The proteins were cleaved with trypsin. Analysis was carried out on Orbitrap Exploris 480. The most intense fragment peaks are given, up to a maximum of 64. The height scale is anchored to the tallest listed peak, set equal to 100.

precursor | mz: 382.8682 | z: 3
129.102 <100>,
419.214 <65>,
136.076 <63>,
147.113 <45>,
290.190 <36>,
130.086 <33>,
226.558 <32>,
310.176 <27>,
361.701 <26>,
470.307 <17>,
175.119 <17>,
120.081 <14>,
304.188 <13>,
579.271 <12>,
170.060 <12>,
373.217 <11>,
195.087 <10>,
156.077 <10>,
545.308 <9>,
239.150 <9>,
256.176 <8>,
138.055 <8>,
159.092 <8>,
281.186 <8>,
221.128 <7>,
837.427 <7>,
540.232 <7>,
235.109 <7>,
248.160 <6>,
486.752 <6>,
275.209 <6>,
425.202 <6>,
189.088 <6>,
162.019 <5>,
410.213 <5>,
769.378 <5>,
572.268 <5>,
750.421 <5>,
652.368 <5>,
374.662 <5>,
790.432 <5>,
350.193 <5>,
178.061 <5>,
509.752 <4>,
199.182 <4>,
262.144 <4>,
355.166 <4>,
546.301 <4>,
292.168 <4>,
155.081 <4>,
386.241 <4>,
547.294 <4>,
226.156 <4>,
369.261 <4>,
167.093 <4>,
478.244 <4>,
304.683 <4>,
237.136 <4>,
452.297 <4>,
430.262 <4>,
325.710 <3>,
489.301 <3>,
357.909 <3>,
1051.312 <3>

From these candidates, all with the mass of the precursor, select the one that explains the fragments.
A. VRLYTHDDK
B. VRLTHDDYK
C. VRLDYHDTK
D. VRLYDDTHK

B. Matched b and y ions by option: 5 for A, 11 for B, 4 for C and 3 for D.

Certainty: 99%
Fragment annotation: y1-H2O = 129.102; b7++ = 419.214; imm Y = 136.076; y1 = 147.113; y1-NH3 = 130.086; y2 = 310.176; b6++ = 361.701; b4 = 470.307; b2-NH3++ = 120.081; b5++ = 304.188; b2-NH3 = 239.150; b2 = 256.176; b7 = 837.427; y4 = 540.232; y3 = 425.202; b7-H2O++ = 410.213; y2-H2O = 292.168; b3 = 369.261; b4-H2O = 452.297